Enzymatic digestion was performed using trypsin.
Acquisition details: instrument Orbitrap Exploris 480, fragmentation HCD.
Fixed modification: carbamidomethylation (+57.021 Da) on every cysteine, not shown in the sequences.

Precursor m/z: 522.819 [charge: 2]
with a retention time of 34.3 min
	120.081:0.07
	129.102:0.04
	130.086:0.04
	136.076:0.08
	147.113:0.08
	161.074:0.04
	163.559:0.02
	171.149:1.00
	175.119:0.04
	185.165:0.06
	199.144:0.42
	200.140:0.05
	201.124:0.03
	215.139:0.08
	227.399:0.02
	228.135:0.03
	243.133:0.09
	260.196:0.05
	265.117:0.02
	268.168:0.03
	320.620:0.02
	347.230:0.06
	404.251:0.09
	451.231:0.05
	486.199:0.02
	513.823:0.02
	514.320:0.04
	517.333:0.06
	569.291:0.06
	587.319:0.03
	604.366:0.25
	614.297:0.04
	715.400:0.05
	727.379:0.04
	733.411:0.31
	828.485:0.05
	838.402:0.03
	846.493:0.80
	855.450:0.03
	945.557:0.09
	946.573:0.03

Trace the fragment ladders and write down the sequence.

The uncharged mass of the precursor at m/z 522.819 (2+) is 1043.623 Da.

y ladder, read from the C-terminal end, beginning with water plus a proton (19.018):
y1 147.113: +128.095 = K
y2 260.196: +113.083 = L/I
y3 347.230: +87.034 = S
y4 404.251: +57.021 = G
y5 517.333: +113.082 = L/I
y6 604.366: +87.033 = S
y7 733.411: +129.045 = E
y8 846.493: +113.082 = L/I
y9 945.557: +99.064 = V
Mass difference, last y ion to MH+: 99.07 = V

Matched to VVLESLGSIK, 1043.623 Da calc. Caveat: nothing in these steps tells L from I.

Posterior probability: 0.99
Identified fragments: y1-H2O (129.102) | y1-NH3 (130.086) | y1 (147.113) | a2 (171.149) | b2 (199.144) | internal SL (201.124) | internal LE-CO (215.139) | internal LE (243.133) | y2 (260.196) | y3 (347.230) | y4 (404.251) | y5 (517.333) | y6 (604.366) | y7-H2O (715.400) | y7 (733.411) | y8-H2O (828.485) | y8 (846.493) | y9 (945.557)